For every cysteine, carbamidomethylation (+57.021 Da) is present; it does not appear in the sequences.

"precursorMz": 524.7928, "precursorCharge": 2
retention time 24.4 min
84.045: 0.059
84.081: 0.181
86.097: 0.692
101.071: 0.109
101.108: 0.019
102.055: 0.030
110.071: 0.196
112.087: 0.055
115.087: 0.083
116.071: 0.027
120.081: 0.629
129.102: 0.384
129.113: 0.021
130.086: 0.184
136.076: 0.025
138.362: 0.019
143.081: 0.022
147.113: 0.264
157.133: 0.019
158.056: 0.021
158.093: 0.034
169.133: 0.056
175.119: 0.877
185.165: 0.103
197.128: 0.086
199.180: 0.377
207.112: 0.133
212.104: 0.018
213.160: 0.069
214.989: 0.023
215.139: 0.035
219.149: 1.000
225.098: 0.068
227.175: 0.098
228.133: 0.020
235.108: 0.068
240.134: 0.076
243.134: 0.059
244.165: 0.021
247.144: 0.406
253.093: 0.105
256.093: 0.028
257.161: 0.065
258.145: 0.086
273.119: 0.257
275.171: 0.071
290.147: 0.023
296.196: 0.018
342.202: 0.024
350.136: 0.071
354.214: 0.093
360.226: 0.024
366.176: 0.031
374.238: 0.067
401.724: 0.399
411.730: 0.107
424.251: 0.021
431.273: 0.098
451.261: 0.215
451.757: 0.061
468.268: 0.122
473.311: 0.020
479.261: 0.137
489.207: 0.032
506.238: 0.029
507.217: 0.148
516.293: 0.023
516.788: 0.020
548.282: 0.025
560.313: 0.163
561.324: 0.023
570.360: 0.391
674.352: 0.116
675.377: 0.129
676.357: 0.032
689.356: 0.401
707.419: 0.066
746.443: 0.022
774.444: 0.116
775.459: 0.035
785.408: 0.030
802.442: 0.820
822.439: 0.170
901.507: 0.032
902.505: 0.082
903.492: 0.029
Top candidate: FVLEEQRK
Probability correct: 60%
Runners-up: FVLEERQK, 35%
These differ by one swap of neighbours.
Ion assignments, assuming the first:
y1 +K: 147.11
y3 +QR: 431.27
y4 +E: 560.31
y5 +E: 689.36
y6 +L: 802.44
y6++: 401.72
y7 +V: 901.51
y7++: 451.26
b2 +FV: 247.14
b3 +L: 360.23
y1-H2O: 129.10
y1-NH3: 130.09
y6-NH3: 785.41
a2: 219.15
int(VL-CO): 185.17
int(VL): 213.16
int(LE-CO): 215.14
int(LE): 243.13
imm E-H2O: 84.05
imm K-NH3: 84.08
imm L/I: 86.10
imm Q: 101.07
imm K: 101.11
imm E: 102.06
imm R-NH3: 112.09
imm F: 120.08
imm R: 129.11
Probable second peptide in the scan: LLDHPVVQK (2+), giving b2 227.18, y2 275.17, b3 342.20, y3 374.24, y4 473.31, b4 479.26, y5 570.36, b6 675.38, y6 707.42, b8 902.51

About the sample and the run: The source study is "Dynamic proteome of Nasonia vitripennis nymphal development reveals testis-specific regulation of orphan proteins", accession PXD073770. The sample analysed here came from Nasonia vitripennis. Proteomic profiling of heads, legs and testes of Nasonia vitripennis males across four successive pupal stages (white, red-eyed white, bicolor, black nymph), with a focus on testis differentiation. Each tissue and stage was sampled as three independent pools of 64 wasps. The proteins underwent trypsin digestion. MS used: Q Exactive HF.